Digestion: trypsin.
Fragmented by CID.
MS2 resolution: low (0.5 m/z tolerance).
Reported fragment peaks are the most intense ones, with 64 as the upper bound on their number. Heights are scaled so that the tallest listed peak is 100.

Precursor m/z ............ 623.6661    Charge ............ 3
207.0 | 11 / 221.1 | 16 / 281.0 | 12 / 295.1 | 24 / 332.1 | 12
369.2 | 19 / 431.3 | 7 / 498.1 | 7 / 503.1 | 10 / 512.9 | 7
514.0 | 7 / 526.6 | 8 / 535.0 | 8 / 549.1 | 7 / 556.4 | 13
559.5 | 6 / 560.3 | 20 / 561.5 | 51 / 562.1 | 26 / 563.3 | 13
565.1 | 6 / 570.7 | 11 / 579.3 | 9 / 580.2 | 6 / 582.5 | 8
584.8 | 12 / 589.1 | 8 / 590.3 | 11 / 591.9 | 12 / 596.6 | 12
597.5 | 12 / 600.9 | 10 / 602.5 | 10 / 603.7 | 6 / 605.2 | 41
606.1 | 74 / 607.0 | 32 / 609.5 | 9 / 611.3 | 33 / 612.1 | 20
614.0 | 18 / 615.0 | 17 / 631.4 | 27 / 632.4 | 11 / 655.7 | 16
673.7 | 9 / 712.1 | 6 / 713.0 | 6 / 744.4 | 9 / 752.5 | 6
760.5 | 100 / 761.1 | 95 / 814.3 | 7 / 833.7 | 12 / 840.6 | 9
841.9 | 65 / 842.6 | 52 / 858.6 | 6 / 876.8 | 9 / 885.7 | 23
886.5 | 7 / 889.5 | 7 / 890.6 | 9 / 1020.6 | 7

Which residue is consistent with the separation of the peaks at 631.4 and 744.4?
The gap amounts to 113.0; the matching residue is leucine or isoleucine (L/I) at residue mass 113.1.

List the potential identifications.
VSYPISHINNIAAEVNK
Confidence in the match: high, 99%

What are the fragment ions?
631.4 y6, 744.4 y7, 858.6 y8, 712.1 y13++, 760.5 y14++, 841.9 y15++, 885.7 y16++, 332.1 b3-H2O, 560.3 y5 or b5, 655.7 y12++ or b12++, 632.4 y6 iso1

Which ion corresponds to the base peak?
That's y14++ at m/z 760.5, in other words the last 14 residues (PISHINNIAAEVNK), charge 2+.

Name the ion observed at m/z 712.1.
The m/z 712.1 peak is y13++, meaning the last 13 residues (ISHINNIAAEVNK), charge 2+.